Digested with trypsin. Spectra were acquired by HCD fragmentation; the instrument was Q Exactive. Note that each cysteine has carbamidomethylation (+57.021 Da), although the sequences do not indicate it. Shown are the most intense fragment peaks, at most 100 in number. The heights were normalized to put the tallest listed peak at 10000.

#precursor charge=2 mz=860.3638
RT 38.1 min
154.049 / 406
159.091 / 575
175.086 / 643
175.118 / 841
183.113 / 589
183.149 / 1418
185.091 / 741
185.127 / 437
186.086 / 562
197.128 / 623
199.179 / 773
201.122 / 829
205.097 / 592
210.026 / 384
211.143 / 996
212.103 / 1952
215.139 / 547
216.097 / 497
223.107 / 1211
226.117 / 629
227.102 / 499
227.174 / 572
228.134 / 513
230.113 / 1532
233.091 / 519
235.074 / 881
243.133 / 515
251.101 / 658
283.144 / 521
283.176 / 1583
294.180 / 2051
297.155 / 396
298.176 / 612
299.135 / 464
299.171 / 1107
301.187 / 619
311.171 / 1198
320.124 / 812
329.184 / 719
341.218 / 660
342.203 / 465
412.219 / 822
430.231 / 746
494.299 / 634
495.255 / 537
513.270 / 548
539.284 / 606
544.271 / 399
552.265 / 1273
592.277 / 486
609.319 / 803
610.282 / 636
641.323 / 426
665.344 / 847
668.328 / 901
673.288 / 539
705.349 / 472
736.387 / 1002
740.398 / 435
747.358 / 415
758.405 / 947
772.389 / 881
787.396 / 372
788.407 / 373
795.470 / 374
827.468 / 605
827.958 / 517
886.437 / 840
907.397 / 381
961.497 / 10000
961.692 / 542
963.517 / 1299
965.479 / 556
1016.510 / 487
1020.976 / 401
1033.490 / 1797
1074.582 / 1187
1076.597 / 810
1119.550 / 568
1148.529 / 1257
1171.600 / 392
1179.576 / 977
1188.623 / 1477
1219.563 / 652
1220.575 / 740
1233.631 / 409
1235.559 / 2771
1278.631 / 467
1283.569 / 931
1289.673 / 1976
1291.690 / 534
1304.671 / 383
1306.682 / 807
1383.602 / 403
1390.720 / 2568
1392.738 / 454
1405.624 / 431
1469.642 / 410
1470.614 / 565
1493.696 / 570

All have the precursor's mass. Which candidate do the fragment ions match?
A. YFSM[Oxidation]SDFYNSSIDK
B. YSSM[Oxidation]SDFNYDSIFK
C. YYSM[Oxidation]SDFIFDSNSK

The answer is YSSM[Oxidation]SDFNYDSIFK, option B. Ion matches (b and y): 0 for A, 10 for B and 0 for C.

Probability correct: 99%
Identified fragments:
mz,ion
294.180,y(2)+
494.299,y(4)+
609.319,y(5)+
772.389,y(6)+
886.437,y(7)+
1033.490,y(8)+
1148.529,y(9)+
1235.559,y(10)+
1469.642,y(12)+
251.101,b(2)+
1405.624,y(12)-CH4SO+
233.091,b(2)-H2O+
320.124,b(3)-H2O+
223.107,a(2)+
Another precursor seems to contribute: AGTVTTNIPQAIEEFK/2 at m/z 859.95, with b(3)+ 230.113, b(4)+ 329.184, b(5)+ 430.231, y(4)+ 552.265, y(6)+ 736.387, b(8)+ 758.405, y(8)+ 961.497, y(9)+ 1074.582, y(10)+ 1188.623, y(11)+ 1289.673, y(12)+ 1390.720